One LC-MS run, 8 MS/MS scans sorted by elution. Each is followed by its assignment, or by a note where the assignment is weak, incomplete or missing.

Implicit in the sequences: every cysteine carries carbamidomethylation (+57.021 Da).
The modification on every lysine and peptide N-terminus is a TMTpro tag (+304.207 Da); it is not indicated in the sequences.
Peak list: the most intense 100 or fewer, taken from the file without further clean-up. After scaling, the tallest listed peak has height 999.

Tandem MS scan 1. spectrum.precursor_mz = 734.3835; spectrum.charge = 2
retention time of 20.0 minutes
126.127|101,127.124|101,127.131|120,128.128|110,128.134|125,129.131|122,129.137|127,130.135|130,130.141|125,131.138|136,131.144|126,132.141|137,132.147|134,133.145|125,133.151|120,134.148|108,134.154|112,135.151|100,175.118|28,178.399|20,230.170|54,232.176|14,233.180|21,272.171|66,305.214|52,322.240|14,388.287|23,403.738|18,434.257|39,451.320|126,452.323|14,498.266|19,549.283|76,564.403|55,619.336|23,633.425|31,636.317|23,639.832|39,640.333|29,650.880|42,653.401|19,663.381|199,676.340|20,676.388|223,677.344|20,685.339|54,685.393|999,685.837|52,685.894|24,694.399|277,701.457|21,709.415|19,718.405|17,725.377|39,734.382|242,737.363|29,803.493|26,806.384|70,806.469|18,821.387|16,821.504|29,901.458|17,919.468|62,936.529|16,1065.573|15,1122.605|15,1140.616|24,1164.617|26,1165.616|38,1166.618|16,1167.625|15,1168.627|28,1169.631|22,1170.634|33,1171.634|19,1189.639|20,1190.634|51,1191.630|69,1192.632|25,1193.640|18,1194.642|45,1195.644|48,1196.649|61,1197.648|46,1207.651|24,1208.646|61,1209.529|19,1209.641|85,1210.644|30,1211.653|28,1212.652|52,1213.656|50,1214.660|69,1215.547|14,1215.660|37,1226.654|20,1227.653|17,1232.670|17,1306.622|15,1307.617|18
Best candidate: EDSTS(+79.97)IK
Confidence in the match: almost certain
Bonds covered: 6 of 6 | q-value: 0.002 | Measured neutral mass: 1466.752 Da
Identified fragments: 685.393 precursor-H3PO4(2+), 734.382 precursor(2+), 132.141 reporter ion, 131.138 reporter ion, 132.147 reporter ion, 130.135 reporter ion, 129.137 reporter ion, 131.144 reporter ion, 451.320 y1, 128.134 reporter ion, 130.141 reporter ion, 133.145 reporter ion, 129.131 reporter ion, 127.131 reporter ion, 133.151 reporter ion, 134.154 reporter ion, 128.128 reporter ion, 134.148 reporter ion, 126.127 reporter ion, 127.124 reporter ion, 135.151 reporter ion, 549.283 b2, 806.384 b5-H3PO4, 564.403 y2, 305.214 tag ion, 725.377 precursor-H2O(2+), 434.257 b1, 633.425 y3-H3PO4, 821.504 y5-H3PO4, 737.363 b4, 685.894 precursor-H3PO4(2+) M+1, 636.317 b3, 936.529 y6-H3PO4, 452.323 y1 M+1

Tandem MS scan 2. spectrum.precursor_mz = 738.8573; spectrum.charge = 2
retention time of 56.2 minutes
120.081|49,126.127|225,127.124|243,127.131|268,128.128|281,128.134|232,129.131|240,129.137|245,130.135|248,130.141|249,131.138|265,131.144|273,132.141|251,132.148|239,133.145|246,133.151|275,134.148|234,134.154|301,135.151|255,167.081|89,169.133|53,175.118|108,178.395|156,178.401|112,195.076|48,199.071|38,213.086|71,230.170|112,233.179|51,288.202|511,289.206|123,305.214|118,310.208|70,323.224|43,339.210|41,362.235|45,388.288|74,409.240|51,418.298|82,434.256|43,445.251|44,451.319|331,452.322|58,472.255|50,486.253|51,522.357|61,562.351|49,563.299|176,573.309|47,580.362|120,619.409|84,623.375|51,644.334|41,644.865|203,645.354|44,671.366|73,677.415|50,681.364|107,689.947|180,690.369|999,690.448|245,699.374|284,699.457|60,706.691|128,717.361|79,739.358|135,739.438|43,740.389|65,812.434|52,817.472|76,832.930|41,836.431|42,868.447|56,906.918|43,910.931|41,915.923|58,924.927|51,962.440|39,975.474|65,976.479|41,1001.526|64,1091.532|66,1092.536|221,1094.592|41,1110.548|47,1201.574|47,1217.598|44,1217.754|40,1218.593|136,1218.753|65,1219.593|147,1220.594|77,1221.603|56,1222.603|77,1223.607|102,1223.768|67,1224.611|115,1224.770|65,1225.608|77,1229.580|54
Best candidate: LS(+79.97)CSLEDLR
Confidence in the match: more likely than not
Close rivals: LSCS(+79.97)LEDLR - less likely
These differ only in where the modification sits.
Measured neutral mass: 1475.700 Da
Identified fragments under the best match: 288.202 y2, 134.154 reporter ion, 128.128 reporter ion, 133.151 reporter ion, 131.144 reporter ion, 127.131 reporter ion, 131.138 reporter ion, 135.151 reporter ion, 132.141 reporter ion, 130.141 reporter ion, 130.135 reporter ion, 133.145 reporter ion, 129.137 reporter ion, 127.124 reporter ion, 129.131 reporter ion, 132.148 reporter ion, 134.148 reporter ion, 128.134 reporter ion, 126.127 reporter ion, 289.206 y2 M+1, 305.214 tag ion, 175.118 y1, 418.298 b1, 1091.532 b7-H3PO4, 645.354 y5

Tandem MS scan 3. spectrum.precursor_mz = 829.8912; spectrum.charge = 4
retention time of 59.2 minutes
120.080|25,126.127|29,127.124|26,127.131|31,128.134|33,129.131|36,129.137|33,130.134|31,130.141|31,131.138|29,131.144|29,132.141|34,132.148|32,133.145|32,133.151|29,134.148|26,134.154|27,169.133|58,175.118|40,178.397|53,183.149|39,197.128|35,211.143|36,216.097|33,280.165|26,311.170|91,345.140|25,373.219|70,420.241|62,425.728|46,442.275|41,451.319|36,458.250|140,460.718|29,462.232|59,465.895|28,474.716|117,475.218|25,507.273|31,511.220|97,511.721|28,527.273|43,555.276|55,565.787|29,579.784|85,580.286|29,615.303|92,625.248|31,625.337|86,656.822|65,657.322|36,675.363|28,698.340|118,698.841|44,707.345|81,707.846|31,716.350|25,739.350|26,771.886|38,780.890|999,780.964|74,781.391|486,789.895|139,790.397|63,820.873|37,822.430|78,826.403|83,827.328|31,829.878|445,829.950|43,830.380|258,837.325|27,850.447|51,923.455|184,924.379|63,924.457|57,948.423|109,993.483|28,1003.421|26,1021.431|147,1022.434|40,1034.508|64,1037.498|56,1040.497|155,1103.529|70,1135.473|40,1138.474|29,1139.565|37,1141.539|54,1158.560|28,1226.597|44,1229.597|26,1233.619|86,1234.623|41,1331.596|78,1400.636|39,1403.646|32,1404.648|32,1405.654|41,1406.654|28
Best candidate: HGGS(+79.97)PQPLATTPLSQEPVNPPSEAS(+79.97)PTR
Confidence in the match: highly likely
Close rivals: HGGS(+79.97)PQPLATTPLSQEPVNPPS(+79.97)EASPTR - less likely
These differ only in where the modification sits.
Bonds covered: 12 of 27 | Measured neutral mass: 3315.536 Da
Identified fragments under the best match: 923.455 y9-H3PO4, 1021.431 y9, 474.716 b6(2+), 948.423 b6, 511.220 y9(2+), 615.303 b9(2+), 311.170 internal PVN, 625.337 b4-H3PO4, 1233.619 y12-H3PO4, 579.784 b8(2+), 826.403 y8-H3PO4, 707.345 b11-H2O(2+), 1331.596 y12, 373.219 y3, 656.822 b10-H2O(2+), 924.379 y8, 462.232 y9-H3PO4(2+), 169.133 internal PV-CO, 924.457 y9-H3PO4 M+1, 1037.498 y10-H3PO4, 555.276 internal PLSQE, 1141.539 b8-NH3, 850.447 b6-H3PO4, 425.728 b6-H3PO4(2+), 1234.623 y12-H3PO4 M+1, 442.275 b1, 1135.473 y10, 1022.434 y9 M+1, 175.118 y1, 1400.636 y26-H2O(2+), 183.149 internal PL-CO, 1139.565 b19-H2O(2+), 129.131 reporter ion, 211.143 internal PL, 657.322 b10-H2O(2+) M+1, 197.128 internal PV, 132.141 reporter ion, 129.137 reporter ion, 216.097 internal SQ, 128.134 reporter ion, 133.145 reporter ion, 132.148 reporter ion, 130.134 reporter ion, 130.141 reporter ion, 827.328 y7, 707.846 b11-H2O(2+) M+1, 127.131 reporter ion, 126.127 reporter ion, 580.286 b8(2+) M+1, 131.138 reporter ion, 133.151 reporter ion, 131.144 reporter ion, 1158.560 b8, 993.483 b16(2+), 511.721 y9(2+) M+1, 134.154 reporter ion, 1003.421 y9-H2O, 1229.597 b9, 127.124 reporter ion, 134.148 reporter ion, 716.350 b11(2+), 475.218 b6(2+) M+1, 345.140 internal SQE

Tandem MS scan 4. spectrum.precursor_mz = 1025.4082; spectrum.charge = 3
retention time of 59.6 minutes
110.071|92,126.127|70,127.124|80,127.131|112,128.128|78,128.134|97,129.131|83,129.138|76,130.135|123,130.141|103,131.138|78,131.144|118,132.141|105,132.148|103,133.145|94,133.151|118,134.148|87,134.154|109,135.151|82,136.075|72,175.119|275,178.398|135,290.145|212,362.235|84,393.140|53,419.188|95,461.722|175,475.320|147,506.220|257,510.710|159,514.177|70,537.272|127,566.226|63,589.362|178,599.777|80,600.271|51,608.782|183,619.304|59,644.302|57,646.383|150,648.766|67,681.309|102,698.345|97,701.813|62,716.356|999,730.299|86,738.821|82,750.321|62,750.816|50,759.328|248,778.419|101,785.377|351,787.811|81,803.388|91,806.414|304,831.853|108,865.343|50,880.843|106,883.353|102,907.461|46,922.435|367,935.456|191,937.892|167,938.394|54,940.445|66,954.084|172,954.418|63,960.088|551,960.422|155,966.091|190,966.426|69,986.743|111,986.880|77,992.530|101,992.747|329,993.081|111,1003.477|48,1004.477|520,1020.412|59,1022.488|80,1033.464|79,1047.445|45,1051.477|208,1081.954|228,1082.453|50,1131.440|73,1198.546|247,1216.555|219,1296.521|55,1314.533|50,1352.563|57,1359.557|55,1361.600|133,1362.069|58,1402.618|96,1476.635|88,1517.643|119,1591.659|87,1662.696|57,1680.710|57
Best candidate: GLNGCES(+79.97)PDADDYFEHS(+79.97)PLSEDR
Confidence in the match: almost certain
Bonds covered: 19 of 22 | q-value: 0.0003 | Measured neutral mass: 3073.203 Da
Identified fragments: 716.356 y6, 1004.477 b7-H3PO4, 922.435 y8-H3PO4, 785.377 y7-H3PO4, 992.747 precursor-H3PO4(3+), 806.414 b5, 175.119 y1, 506.220 y4, 1198.546 y10-H3PO4, 1216.555 b9-H3PO4, 290.145 y2, 1051.477 y9-H3PO4, 935.456 b6, 589.362 b3, 461.722 y8-H3PO4(2+), 937.892 y16-H3PO4(2+), 510.710 y8(2+), 646.383 b4, 475.320 b2, 1361.600 y11-H3PO4, 130.135 reporter ion, 1517.643 b12-H3PO4, 131.144 reporter ion, 133.151 reporter ion, 127.131 reporter ion, 993.081 precursor-H3PO4(3+) M+1, 134.154 reporter ion, 831.853 y14-H3PO4(2+), 880.843 y14(2+), 132.141 reporter ion, 132.148 reporter ion, 130.141 reporter ion, 681.309 y11-H3PO4(2+), 883.353 y7, 778.419 a5, 128.134 reporter ion, 698.345 y6-H2O, 1402.618 b11-H3PO4, 419.188 y3, 133.145 reporter ion, 110.071 immonium H, 1476.635 y12-H3PO4, 134.148 reporter ion, 1591.659 y13-H3PO4, 730.299 y11(2+), 362.235 b1, 129.131 reporter ion, 738.821 y12-H3PO4(2+), 135.151 reporter ion, 787.811 y12(2+), 599.777 y10-H3PO4(2+), 127.124 reporter ion, 131.138 reporter ion, 128.128 reporter ion, 986.880 y16(2+), 129.138 reporter ion, 1131.440 y9-H2O, 136.075 immonium Y, 126.127 reporter ion, 514.177 internal PDADD, 648.766 y10(2+), 566.226 y9-H2O(2+), 1020.412 y8, 619.304 y5, 1662.696 y14-H3PO4, 1680.710 b13-H3PO4, 1296.521 y10, 938.394 y16-H3PO4(2+) M+1, 865.343 y7-H2O, 1314.533 b9, 907.461 a6, 1047.445 b16-H3PO4(2+)

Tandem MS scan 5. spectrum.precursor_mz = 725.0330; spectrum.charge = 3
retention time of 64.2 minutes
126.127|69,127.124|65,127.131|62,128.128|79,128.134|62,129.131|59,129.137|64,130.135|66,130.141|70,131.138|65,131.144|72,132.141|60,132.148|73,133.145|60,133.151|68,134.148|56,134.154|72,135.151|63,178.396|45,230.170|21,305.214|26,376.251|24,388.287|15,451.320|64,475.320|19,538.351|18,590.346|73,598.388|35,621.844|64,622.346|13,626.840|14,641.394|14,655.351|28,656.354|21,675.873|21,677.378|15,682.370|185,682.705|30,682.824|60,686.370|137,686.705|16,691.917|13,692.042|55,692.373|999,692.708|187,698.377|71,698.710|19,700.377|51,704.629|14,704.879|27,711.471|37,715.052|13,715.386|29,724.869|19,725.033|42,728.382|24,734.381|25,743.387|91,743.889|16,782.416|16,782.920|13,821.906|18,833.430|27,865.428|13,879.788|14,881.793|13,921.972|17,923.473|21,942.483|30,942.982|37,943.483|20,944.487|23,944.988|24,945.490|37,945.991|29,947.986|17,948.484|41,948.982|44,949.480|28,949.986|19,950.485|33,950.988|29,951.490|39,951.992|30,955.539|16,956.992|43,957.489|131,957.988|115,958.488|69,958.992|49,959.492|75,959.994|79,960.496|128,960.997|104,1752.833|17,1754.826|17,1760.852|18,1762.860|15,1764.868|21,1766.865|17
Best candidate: AVDSSS(+79.97)MREDLFK
Confidence in the match: about even
Close rivals: AVDSS(+79.97)SMREDLFK - about even
These differ only in where the modification sits.
Measured neutral mass: 2172.077 Da
Identified fragments under the best match: 692.373 precursor-H3PO4(3+), 692.708 precursor-H3PO4(3+) M+1, 743.387 y10-H3PO4(2+), 128.128 reporter ion, 132.148 reporter ion, 590.346 b3, 134.154 reporter ion, 131.144 reporter ion, 130.141 reporter ion, 126.127 reporter ion, 133.151 reporter ion, 130.135 reporter ion, 127.124 reporter ion, 131.138 reporter ion, 451.320 y1, 129.137 reporter ion, 621.844 y7(2+), 135.151 reporter ion, 127.131 reporter ion, 128.134 reporter ion, 133.145 reporter ion, 682.824 b10-H3PO4(2+), 132.141 reporter ion, 129.131 reporter ion, 134.148 reporter ion, 725.033 precursor(3+), 711.471 y3, 598.388 y2, 833.430 b6-H3PO4, 305.214 tag ion, 376.251 b1, 475.320 b2, 743.889 y10-H3PO4(2+) M+1, 955.539 y5, 677.378 b4, 622.346 y7(2+) M+1

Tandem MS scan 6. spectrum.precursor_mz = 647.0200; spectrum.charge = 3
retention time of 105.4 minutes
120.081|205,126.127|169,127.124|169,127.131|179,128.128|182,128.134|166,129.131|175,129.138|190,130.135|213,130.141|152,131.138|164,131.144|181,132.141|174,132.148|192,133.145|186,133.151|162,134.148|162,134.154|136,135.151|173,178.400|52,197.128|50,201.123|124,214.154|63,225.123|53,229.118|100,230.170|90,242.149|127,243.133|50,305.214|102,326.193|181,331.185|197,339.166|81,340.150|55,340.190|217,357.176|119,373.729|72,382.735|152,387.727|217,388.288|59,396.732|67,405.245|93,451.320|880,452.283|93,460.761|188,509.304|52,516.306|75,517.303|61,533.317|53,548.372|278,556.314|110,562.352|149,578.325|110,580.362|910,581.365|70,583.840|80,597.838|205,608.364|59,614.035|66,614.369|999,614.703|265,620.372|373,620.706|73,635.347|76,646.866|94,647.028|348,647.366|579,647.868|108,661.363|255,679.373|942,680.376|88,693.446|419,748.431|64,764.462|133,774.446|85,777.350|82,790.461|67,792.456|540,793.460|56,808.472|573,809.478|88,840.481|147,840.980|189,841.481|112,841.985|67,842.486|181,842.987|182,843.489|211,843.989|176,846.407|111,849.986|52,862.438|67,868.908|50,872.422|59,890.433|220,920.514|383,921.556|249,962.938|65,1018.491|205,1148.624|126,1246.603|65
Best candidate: FGS(+79.97)TLQLDLEK
Confidence in the match: highly likely
Bonds covered: 9 of 10 | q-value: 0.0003 | Measured neutral mass: 1938.038 Da
Identified fragments: 679.373 b4-H3PO4, 580.362 y2, 451.320 y1, 808.472 y4, 792.456 b5-H3PO4, 693.446 y3, 920.514 b6-H3PO4, 921.556 y5, 890.433 b5, 130.135 reporter ion, 120.081 immonium F, 1018.491 b6, 132.148 reporter ion, 129.138 reporter ion, 133.145 reporter ion, 128.128 reporter ion, 131.144 reporter ion, 127.131 reporter ion, 129.131 reporter ion, 132.141 reporter ion, 135.151 reporter ion, 126.127 reporter ion, 127.124 reporter ion, 128.134 reporter ion, 131.138 reporter ion, 133.151 reporter ion, 134.148 reporter ion, 130.141 reporter ion, 562.352 y2-H2O, 134.154 reporter ion, 242.149 internal LQ, 1148.624 b8-H3PO4, 201.123 internal LD-CO, 357.176 internal QLD, 578.325 b3-H3PO4, 305.214 tag ion, 229.118 internal LD, 452.283 b1, 680.376 b4-H3PO4 M+1, 809.478 y4 M+1, 777.350 b4, 516.306 y6-H2O(2+), 581.365 y2 M+1, 790.461 y4-H2O, 862.438 a5, 1246.603 b8, 214.154 internal LQ-CO, 872.422 b5-H2O, 793.460 b5-H3PO4 M+1, 225.123 internal LE-H2O, 509.304 b2, 243.133 internal LE

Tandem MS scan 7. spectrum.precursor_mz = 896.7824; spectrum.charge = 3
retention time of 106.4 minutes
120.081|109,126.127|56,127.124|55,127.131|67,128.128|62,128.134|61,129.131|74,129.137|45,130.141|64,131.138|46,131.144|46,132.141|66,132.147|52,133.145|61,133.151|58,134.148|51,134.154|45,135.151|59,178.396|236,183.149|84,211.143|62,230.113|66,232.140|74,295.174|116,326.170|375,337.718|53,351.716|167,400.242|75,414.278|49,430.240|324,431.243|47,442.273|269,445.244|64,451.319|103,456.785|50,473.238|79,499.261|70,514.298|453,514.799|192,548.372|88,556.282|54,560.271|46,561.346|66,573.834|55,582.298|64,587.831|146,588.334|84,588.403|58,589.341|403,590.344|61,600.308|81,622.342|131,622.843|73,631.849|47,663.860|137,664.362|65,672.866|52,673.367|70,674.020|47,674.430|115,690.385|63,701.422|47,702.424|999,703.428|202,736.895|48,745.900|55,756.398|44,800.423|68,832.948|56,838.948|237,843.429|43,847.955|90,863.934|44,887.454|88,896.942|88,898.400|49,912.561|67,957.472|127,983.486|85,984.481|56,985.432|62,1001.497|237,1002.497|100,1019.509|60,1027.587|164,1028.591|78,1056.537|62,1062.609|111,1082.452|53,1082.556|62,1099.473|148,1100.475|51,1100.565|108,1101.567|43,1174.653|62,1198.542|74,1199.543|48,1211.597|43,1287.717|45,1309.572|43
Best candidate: HFLPLDFSTQVNSSLTS(+79.97)PTGR
Confidence in the match: almost certain
Bonds covered: 13 of 20 | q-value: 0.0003 | Measured neutral mass: 2687.325 Da
Identified fragments: 702.424 b3, 514.298 b6(2+), 589.341 b2, 326.170 internal PLD, 430.240 y4, 442.273 b1, 1001.497 y10-H3PO4, 703.428 b3 M+1, 514.799 b6(2+) M+1, 351.716 b3(2+), 1027.587 b6, 1099.473 y10, 587.831 b7(2+), 622.342 b8-H2O(2+), 295.174 b2(2+), 674.430 a3, 120.081 immonium F, 1100.565 y11-H3PO4, 1002.497 y10-H3PO4 M+1, 887.454 y9-H3PO4, 588.334 b7(2+) M+1, 183.149 internal LP-CO, 600.308 y6-H3PO4, 473.238 internal PLDF, 1028.591 b6 M+1, 400.242 b4(2+), 129.131 reporter ion, 1198.542 y11, 232.140 y2, 622.843 b8-H2O(2+) M+1, 499.261 y5-H3PO4, 673.367 b9-H2O(2+) M+1, 800.423 y8-H3PO4, 127.131 reporter ion, 912.561 b5, 561.346 a2, 132.141 reporter ion, 230.113 internal TQ, 130.141 reporter ion, 211.143 internal LP, 985.432 y9, 1174.653 b7, 128.128 reporter ion, 128.134 reporter ion, 133.145 reporter ion, 590.344 b2 M+1, 135.151 reporter ion, 133.151 reporter ion, 126.127 reporter ion, 127.124 reporter ion, 745.900 b10(2+), 1082.452 y10-NH3, 672.866 b9-H2O(2+), 132.147 reporter ion, 134.148 reporter ion, 1100.475 y10 M+1, 456.785 b5(2+), 898.400 y8, 414.278 a1, 1199.543 y11 M+1, 736.895 b10-H2O(2+), 431.243 y4 M+1, 560.271 internal PLDFS, 131.138 reporter ion, 131.144 reporter ion, 129.137 reporter ion, 134.154 reporter ion, 1309.572 y12-NH3, 1101.567 y11-H3PO4 M+1

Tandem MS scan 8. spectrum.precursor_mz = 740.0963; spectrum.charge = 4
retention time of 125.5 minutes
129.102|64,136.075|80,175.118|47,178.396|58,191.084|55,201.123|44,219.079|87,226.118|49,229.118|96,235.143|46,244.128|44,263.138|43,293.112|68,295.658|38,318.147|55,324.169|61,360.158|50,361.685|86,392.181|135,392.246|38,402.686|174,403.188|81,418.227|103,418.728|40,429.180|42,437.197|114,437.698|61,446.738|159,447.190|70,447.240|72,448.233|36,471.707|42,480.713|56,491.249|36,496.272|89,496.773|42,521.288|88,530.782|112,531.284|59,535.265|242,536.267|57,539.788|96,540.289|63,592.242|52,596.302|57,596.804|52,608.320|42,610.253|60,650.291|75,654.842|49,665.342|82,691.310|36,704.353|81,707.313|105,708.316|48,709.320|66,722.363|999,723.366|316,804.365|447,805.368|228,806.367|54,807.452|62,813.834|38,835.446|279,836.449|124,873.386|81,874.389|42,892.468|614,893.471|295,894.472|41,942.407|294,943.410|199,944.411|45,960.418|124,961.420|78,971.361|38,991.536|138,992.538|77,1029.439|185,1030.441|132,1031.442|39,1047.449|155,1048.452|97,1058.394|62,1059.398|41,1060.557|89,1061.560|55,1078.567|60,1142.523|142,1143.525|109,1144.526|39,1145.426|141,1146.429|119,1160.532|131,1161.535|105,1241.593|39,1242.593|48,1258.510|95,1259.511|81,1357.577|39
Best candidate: SESGGLGVSMVEYVLSSS(+79.97)PGDSCLR
Confidence in the match: almost certain
Bonds covered: 20 of 24 | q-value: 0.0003 | Measured neutral mass: 2956.356 Da
Identified fragments: 722.363 b5, 892.468 b7, 804.365 y7, 723.366 b5 M+1, 893.471 b7 M+1, 835.446 b6, 535.265 y4, 805.368 y7 M+1, 402.686 y7(2+), 1047.449 y10-H3PO4, 1145.426 y10, 991.536 b8, 392.181 internal VEY, 1160.532 y11-H3PO4, 836.449 b6 M+1, 960.418 y9-H3PO4, 1146.429 y10 M+1, 437.197 y8-H3PO4(2+), 707.313 y6, 1161.535 y11-H3PO4 M+1, 1048.452 y10-H3PO4 M+1, 229.118 internal VE, 1258.510 y11, 1060.557 b9-H2O, 521.288 b2, 219.079 internal SM, 665.342 b4, 873.386 y8-H3PO4, 403.188 y7(2+) M+1, 1259.511 y11 M+1, 704.353 b5-H2O, 136.075 immonium Y, 961.420 y9-H3PO4 M+1, 992.538 b8 M+1, 650.291 y5, 447.190 internal SMVE, 293.112 internal EY, 1058.394 y9, 807.452 a6, 437.698 y8-H3PO4(2+) M+1, 1078.567 b9, 536.267 y4 M+1, 480.713 y9-H3PO4(2+), 1061.560 b9-H2O M+1, 318.147 internal VSM, 191.084 internal SM-CO, 806.367 y7 M+2, 360.158 internal MVE, 226.118 internal GVS-H2O, 708.316 y6 M+1, 175.118 y1, 235.143 internal YV-CO, 201.123 internal LS, 244.128 internal GVS, 263.138 internal YV, 608.320 b3, 874.389 y8-H3PO4 M+1, 894.472 b7 M+2, 1059.398 y9 M+1, 1357.577 y12, 392.246 b1, 971.361 y8, 491.249 internal VEYV, 448.233 y3

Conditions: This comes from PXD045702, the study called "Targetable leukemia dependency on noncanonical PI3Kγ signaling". Sample organism: Homo sapiens. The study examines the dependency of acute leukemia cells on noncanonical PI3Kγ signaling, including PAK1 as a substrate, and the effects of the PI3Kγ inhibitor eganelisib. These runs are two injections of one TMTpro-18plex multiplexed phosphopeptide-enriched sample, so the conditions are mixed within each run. Conditions of this sample: extract: phosphopeptide enrichment (Fe-NTA). Enzymatic digestion was performed using trypsin. Instrument = Orbitrap Fusion Lumos; fragmentation = HCD.